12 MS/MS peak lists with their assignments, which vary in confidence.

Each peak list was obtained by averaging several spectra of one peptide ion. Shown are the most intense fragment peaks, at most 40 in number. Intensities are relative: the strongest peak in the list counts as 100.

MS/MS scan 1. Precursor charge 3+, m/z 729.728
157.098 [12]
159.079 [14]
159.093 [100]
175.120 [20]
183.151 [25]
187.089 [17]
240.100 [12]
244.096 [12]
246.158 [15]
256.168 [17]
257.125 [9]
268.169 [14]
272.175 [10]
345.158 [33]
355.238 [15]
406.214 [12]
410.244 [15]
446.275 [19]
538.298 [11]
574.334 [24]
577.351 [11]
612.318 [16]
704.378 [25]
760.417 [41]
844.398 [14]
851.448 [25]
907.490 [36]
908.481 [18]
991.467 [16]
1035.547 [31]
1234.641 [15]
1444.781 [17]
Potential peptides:
* SAWLTAIPLAQQFWQTVAR [near certain, 99%]
Mods: none
Formula: C103H155N27O26
Matched intensity: 65%
Bonds covered: 11 of 18
Species: Escherichia coli
Stretches of unproven order: S1-A2, L4-I7, P8-L9, A10-Q11, T16-V17
Fragment assignments: 159.093 -> W immonium; 760.417 -> y6; 907.490 -> y7; 345.158 -> b3; 1035.547 -> y8; 574.334 -> y5; 175.120 -> y1; 446.275 -> y4; 908.481 -> y7 iso1; 1444.781 -> y12; 612.318 -> b6-H2O; 410.244 -> int(PLAQ); 246.158 -> y2; 1234.641 -> y10; 159.079 -> b2; 538.298 -> int(PLAQQ); 257.125 -> int(QQ)

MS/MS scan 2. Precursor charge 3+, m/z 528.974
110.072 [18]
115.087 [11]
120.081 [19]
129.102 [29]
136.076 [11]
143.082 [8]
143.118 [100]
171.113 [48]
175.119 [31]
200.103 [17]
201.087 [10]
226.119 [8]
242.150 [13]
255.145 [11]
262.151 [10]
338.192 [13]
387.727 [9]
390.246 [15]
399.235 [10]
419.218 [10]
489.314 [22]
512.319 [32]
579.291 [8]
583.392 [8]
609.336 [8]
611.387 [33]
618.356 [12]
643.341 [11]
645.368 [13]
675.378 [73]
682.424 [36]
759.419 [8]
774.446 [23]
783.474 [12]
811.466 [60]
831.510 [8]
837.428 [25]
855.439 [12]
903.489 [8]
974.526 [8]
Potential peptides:
* RLELVAEVGEVKSR [near certain, 99%]
Mods: none
Formula: C68H121N21O22
Matched intensity: 70%
Bonds covered: 11 of 13
Species: Escherichia coli
Stretches of unproven order: R1-E3
Fragment assignments: 143.118 -> int(VA-CO); 675.378 -> y6; 811.466 -> b7; 171.113 -> int(VA); 682.424 -> b6; 611.387 -> b5; 512.319 -> b4; 175.119 -> y1; 774.446 -> y7; 489.314 -> y4; 390.246 -> y3; 338.192 -> y6^2+; 783.474 -> a7; 618.356 -> y5; 399.235 -> b3; 201.087 -> int(AE); 262.151 -> y2; 387.727 -> y7^2+; 903.489 -> y8; 974.526 -> y9; 583.392 -> a5

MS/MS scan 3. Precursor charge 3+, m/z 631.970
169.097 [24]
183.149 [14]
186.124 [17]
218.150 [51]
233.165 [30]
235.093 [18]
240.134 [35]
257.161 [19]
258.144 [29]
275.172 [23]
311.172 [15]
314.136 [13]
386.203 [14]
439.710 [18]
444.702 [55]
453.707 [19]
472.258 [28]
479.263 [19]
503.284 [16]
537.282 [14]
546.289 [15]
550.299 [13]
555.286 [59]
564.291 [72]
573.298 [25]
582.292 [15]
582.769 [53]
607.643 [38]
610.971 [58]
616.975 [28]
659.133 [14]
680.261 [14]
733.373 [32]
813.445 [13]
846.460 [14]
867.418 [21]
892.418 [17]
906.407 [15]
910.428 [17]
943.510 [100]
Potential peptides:
* SHGHHSHGNPLTEVEQK [very likely, 90%]
Mods: none
Formula: C79H120N28O27
Matched intensity: 25%
Bonds covered: 5 of 16
Stretches of unproven order: S1-N9, T12-E13, V14-E15, Q16-K17
Fragment assignments: 943.510 -> y8; 733.373 -> y6; 258.144 -> y2-NH3; 472.258 -> y8^2+; 275.172 -> y2; 257.161 -> y2-H2O; 503.284 -> y4; 386.203 -> y3-H2O; 846.460 -> y7

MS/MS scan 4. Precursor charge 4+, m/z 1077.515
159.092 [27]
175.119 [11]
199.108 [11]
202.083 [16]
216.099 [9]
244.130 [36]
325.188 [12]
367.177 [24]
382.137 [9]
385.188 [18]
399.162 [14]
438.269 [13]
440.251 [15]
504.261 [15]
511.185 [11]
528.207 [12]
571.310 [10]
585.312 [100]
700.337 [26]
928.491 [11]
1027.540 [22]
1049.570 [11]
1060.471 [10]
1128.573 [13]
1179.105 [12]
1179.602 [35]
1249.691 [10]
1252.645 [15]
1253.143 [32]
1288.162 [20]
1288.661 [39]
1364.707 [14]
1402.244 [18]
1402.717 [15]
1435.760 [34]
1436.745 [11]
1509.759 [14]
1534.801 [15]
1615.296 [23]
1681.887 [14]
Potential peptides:
* SNNTEPTWFPDSQN[Deamidated]LAFTSDQAGRPQVYKVNIN[Deamidated]GGAPQR [toss-up, 60%]
* SNNTEPTWFPDSQNLAFTSDQAGRPQVYKVN[Deamidated]IN[Deamidated]GGAPQR [long shot, 30%]
Too few site-determining ions to place the modification firmly.
Species: Escherichia coli
Fragment assignments, taking the likeliest candidate: 585.312 -> y6; 1288.661 -> y24^2+ iso1; 1253.143 -> y23^2+ iso1; 159.092 -> W immonium; 700.337 -> y7; 367.177 -> int(PTW-H2O); 1027.540 -> y19^2+; 1288.162 -> y24^2+; 385.188 -> int(PTW); 202.083 -> b2; 1252.645 -> y23^2+; 399.162 -> b4-H2O; 1509.759 -> y28^2+; 1128.573 -> y21^2+; 1179.105 -> y22^2+; 528.207 -> b5-H2O; 325.188 -> int(PQV); 199.108 -> int(PT); 175.119 -> y1; 216.099 -> int(NT)

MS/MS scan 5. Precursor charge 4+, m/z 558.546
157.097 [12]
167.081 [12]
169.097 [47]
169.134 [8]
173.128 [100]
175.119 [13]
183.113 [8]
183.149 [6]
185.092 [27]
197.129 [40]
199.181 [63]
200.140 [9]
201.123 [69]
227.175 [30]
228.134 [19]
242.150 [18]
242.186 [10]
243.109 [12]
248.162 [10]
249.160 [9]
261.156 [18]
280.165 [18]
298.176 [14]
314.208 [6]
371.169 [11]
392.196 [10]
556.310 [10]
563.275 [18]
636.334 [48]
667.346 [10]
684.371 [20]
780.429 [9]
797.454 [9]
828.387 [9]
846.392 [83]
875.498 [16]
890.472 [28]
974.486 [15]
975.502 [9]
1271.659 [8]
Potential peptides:
* SLLNQQIYPSIKPGYHMNK [near certain, 99%]
Mods: none
Formula: C101H159N27O28S
Matched intensity: 77%
Bonds covered: 10 of 18
Species: Escherichia coli
Stretches of unproven order: S1-L2, N4-Q5, P9-I11, P13-H16, N18-K19
Fragment assignments: 173.128 -> a2; 846.392 -> y7; 201.123 -> b2; 199.181 -> int(LL-CO); 636.334 -> y11^2+; 227.175 -> int(LL); 185.092 -> int(PS); 684.371 -> b6; 228.134 -> int(LN); 242.150 -> int(QI); 261.156 -> y2; 280.165 -> int(PSI-H2O); 974.486 -> y8; 298.176 -> int(PSI); 167.081 -> int(PS-H2O); 243.109 -> int(NQ); 157.097 -> int(PS-CO); 371.169 -> int(NQQ); 556.310 -> b5; 392.196 -> y3; 667.346 -> b6-NH3; 242.186 -> int(IK); 200.140 -> int(LN-CO); 975.502 -> y8 iso1; 797.454 -> b7; 780.429 -> b7-NH3; 1271.659 -> y11; 183.113 -> b2-H2O; 314.208 -> b3

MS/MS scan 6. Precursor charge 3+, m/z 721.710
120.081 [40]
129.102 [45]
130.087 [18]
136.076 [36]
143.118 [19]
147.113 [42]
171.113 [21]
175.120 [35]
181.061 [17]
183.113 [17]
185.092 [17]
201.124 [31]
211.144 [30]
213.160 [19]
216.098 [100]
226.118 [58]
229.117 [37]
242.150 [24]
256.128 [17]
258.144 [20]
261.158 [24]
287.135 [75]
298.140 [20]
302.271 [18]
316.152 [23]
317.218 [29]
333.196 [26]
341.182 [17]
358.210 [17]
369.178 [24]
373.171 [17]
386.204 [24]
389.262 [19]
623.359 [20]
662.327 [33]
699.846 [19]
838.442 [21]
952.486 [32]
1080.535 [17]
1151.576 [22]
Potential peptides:
* SQAVVLSQAQAQNSQYTLAR [very likely, 90%]
Mods: none
Formula: C91H151N29O32
Matched intensity: 35%
Bonds covered: 8 of 19
Species: Escherichia coli
Stretches of unproven order: S1-Q2, V5-Q10, S14-A19
Fragment assignments: 216.098 -> b2; 287.135 -> b3; 136.076 -> Y immonium; 175.120 -> y1; 952.486 -> y8; 386.204 -> b4; 369.178 -> b4-NH3; 1151.576 -> y10; 838.442 -> y7; 358.210 -> a4; 1080.535 -> y9

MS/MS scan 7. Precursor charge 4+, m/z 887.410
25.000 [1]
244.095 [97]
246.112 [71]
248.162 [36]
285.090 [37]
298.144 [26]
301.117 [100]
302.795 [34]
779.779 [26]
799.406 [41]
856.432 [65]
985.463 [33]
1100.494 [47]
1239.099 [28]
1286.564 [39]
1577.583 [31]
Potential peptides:
* RSTPEAIEAIM[Oxidation]DGMNWLSLEWDEGPYYQTK [long shot, 35%]
* RSTPEAIEAIMDGM[Oxidation]NWLSLEWDEGPYYQTK [long shot, 25%]
Too few site-determining ions to place the modification firmly.
Fragment assignments, taking the likeliest candidate: 856.432 -> y7; 1100.494 -> y9; 799.406 -> y6; 1286.564 -> y10; 248.162 -> y2; 985.463 -> y8; 298.144 -> int(PEA)

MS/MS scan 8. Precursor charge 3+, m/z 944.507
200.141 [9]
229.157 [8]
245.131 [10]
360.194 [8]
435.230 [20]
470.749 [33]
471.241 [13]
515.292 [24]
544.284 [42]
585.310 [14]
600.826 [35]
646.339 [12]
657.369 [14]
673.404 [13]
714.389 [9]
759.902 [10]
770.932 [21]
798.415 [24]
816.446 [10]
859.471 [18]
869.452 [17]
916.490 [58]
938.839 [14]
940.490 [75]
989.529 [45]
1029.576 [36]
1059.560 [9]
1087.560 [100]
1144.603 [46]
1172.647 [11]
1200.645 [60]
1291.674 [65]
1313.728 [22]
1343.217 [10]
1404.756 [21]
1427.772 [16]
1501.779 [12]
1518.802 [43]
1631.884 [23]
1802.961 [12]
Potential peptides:
* RLGGEVADAAFIINLFDLGGEQRLEK [near certain, 99%]
Mods: none
Formula: C126H203N35O39
Matched intensity: 91%
Bonds covered: 14 of 25
Species: Escherichia coli
Stretches of unproven order: R1-D8, G20-E21, Q22-E25
Fragment assignments: 1087.560 -> b11; 940.490 -> b10; 1291.674 -> y11; 1200.645 -> b12; 916.490 -> y8; 1144.603 -> y10; 1518.802 -> y13; 544.284 -> b11^2+; 1029.576 -> y9; 600.826 -> b12^2+; 470.749 -> b10^2+; 515.292 -> y9^2+; 798.415 -> b8; 1631.884 -> y14; 1313.728 -> b13; 770.932 -> b15^2+; 1404.756 -> y12; 435.230 -> b9^2+; 859.471 -> y7; 869.452 -> b9; 1427.772 -> b14; 657.369 -> b13^2+; 938.839 -> prec-NH3^3+; 471.241 -> int(GEQR); 673.404 -> y5; 1802.961 -> b17; 1501.779 -> y13-NH3; 646.339 -> y11^2+; 1172.647 -> a12; 1343.217 -> b25^2+; 816.446 -> y14^2+; 759.902 -> y13^2+; 1059.560 -> a11; 714.389 -> b14^2+

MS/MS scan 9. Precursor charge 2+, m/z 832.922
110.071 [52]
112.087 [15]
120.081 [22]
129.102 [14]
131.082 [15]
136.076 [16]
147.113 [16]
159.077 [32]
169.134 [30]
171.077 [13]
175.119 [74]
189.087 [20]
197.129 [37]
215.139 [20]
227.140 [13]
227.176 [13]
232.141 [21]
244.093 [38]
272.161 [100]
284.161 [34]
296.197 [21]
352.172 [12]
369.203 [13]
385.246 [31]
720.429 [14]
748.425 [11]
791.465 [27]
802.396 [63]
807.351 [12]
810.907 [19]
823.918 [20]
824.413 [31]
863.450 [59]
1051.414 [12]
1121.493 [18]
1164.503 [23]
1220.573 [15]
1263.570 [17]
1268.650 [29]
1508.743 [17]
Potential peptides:
* SALLVLEDGTQFHGR + a sodium ion in place of a proton (+21.982 Da) (site open) [near certain, 99%]
Species: Escherichia coli
Fragment assignments: 272.161 -> b3; 175.119 -> y1; 802.396 -> y7; 863.450 -> b8; 110.071 -> H immonium; 159.077 -> b2; 824.413 -> prec-NH3^2+; 385.246 -> b4; 1164.503 -> y10-NH3; 120.081 -> F immonium; 232.141 -> y2; 823.918 -> prec-H2O^2+; 1263.570 -> y11-NH3; 112.087 -> R-NH3 immonium; 131.082 -> a2; 720.429 -> a7; 227.176 -> int(LL); 369.203 -> y3; 352.172 -> y3-NH3; 1051.414 -> y9-NH3; 748.425 -> b7

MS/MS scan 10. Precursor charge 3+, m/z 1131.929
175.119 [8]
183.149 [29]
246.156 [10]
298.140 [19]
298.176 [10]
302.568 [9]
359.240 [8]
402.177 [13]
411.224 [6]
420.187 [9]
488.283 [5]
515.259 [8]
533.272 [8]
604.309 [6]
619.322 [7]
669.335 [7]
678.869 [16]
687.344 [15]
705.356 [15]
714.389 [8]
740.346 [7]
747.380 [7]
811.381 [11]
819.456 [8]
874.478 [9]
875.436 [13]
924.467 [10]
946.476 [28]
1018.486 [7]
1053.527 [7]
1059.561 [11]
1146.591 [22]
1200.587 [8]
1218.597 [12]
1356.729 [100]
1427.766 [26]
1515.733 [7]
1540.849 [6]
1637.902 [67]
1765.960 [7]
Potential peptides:
* SFGGAIATPLSSEPEAIQPIAPLSLAQQMEIAR [near certain, 99%]
Mods: none
Formula: C150H245N39O48S
Matched intensity: 85%
Bonds covered: 21 of 32
Stretches of unproven order: S1-A5, P9-E13, P14-A16, P22-L23
Fragment assignments: 1356.729 -> y12; 1637.902 -> y15; 946.476 -> y8; 1427.766 -> y13; 1146.591 -> y10; 298.140 -> int(PEA); 678.869 -> y12^2+; 687.344 -> b8-H2O; 705.356 -> b8; 402.177 -> b5-H2O; 875.436 -> y7; 1218.597 -> b13; 1059.561 -> y9; 246.156 -> y2; 298.176 -> int(PLS); 420.187 -> b5; 874.478 -> y16-H2O^2+; 515.259 -> b6-H2O; 175.119 -> y1; 819.456 -> y15^2+; 359.240 -> y3; 714.389 -> y13^2+; 1200.587 -> b13-H2O; 533.272 -> b6; 747.380 -> y6; 1515.733 -> b16; 1765.960 -> y16; 619.322 -> y5; 1540.849 -> y14; 604.309 -> b7; 411.224 -> int(PEAI); 488.283 -> y4

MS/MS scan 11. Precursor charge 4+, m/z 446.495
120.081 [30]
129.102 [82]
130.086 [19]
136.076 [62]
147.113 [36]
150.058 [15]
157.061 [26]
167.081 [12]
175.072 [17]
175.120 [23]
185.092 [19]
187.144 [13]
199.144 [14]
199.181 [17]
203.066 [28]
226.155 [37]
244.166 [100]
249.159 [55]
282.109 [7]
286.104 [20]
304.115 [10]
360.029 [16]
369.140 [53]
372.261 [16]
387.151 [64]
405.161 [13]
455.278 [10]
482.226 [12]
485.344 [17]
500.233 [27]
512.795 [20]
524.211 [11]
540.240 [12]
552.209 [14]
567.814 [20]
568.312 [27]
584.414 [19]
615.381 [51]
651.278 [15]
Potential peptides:
* SDTTILQN[Deamidated]STHVIKPK [near certain, 99%]
Mods: deamidation on N8
Formula: C77H131N21O27
Matched intensity: 55%
Bonds covered: 10 of 15
Species: Escherichia coli
Stretches of unproven order: S1-D2, I5-Q7, S9-H11
Fragment assignments: 244.166 -> y2; 129.102 -> y1-H2O; 387.151 -> b4-H2O; 226.155 -> y2-H2O; 147.113 -> y1; 203.066 -> b2; 568.312 -> y10-NH3^2+; 500.233 -> b5-H2O; 286.104 -> b3-H2O; 567.814 -> y10-H2O^2+; 512.795 -> y9^2+; 584.414 -> y5; 130.086 -> y1-NH3; 485.344 -> y4; 175.072 -> a2; 372.261 -> y3; 405.161 -> b4; 455.278 -> y8^2+; 304.115 -> b3

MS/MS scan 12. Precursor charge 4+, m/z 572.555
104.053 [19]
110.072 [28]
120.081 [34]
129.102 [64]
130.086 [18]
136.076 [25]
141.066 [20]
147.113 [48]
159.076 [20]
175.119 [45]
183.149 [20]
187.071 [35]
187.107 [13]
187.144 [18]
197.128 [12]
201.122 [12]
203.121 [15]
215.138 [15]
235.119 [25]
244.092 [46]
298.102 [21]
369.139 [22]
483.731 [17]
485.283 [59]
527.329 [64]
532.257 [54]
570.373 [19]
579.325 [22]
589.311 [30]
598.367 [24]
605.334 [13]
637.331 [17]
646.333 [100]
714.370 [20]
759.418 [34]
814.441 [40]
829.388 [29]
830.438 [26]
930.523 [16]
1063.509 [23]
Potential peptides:
* RITNITDVTPIPHN[Deamidated]GC[Carbamidomethyl]RPPK [very likely, 90%]
Mods: deamidation on N14 and carbamidomethylation on C16
Formula: C98H163N31O30S
Matched intensity: 37%
Bonds covered: 8 of 19
Species: Escherichia coli
Stretches of unproven order: R1-N4, T6-D7, V8-T9, P10-I11, H13-N14, G15-P19
Fragment assignments: 129.102 -> y1-H2O; 485.283 -> b4; 532.257 -> y9^2+; 147.113 -> y1; 814.441 -> b7; 110.072 -> H immonium; 598.367 -> b5; 1063.509 -> y9; 714.370 -> y6; 570.373 -> a5; 130.086 -> y1-NH3; 483.731 -> y8^2+; 637.331 -> y11^2+

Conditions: In terms of species, the sample is from Escherichia coli. The peptide ions were fragmented by HCD.